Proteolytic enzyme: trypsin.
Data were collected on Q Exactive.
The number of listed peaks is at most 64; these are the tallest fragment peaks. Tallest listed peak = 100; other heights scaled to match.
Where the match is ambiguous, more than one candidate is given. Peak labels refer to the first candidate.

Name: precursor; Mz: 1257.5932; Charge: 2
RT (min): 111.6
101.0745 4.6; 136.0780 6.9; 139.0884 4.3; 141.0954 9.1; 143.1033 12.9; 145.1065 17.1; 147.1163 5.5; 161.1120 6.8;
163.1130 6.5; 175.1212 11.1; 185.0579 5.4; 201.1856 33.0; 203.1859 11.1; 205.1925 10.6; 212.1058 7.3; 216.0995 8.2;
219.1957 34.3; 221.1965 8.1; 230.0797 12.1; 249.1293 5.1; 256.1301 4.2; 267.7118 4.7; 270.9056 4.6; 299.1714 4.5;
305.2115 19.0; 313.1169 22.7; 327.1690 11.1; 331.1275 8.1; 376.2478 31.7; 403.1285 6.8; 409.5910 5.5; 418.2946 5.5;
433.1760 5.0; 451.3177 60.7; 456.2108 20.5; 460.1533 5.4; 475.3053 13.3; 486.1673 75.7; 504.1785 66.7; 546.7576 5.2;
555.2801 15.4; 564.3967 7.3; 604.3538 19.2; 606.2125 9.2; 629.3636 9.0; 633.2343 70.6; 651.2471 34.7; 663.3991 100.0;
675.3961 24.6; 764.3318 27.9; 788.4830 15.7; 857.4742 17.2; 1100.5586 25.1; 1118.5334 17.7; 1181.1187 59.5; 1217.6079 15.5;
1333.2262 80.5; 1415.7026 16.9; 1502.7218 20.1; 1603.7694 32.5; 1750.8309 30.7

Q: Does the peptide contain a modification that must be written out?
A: Yes, it has acetylation on the N-terminus and an iTRAQ 8-plex tag on K19.

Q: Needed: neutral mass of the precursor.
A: 2513.172 Da, the result of (m/z minus 1.00728) times 2.

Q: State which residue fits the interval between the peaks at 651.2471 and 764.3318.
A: Observed difference: 113.0847. Matching residue: leucine or isoleucine (L/I). Residue mass: 113.0841.

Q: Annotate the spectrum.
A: 451.3177 -> y1 | 663.3991 -> y3 | 857.4742 -> y5 | 1100.5586 -> y7 | 1415.7026 -> y10 | 1502.7218 -> y11 | 1603.7694 -> y12 | 1750.8309 -> y13 | 403.1285 -> b3 | 504.1785 -> b4 | 651.2471 -> b5 | 764.3318 -> b6 | 486.1673 -> b4-H2O | 633.2343 -> b5-H2O | 216.0995 -> int. NT | 305.2115 -> cleaved tag

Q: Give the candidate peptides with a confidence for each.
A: (ac)-MDNTFLFTSESVNEGHPDK(itraq8)
Match probability: 0.99

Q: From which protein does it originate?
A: S-adenosylmethionine synthase (Lalb_Chr01g0018661, A0A6A4R9G6, Lupinus albus), residues 4 to 22; number of other genes with the same peptide: 3.

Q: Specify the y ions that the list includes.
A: y1, y3, y5, y7, y10, y11, y12 and y13.

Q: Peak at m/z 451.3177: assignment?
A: The signal at m/z 451.3177 corresponds to y1, namely the last residue (K), charge 1+.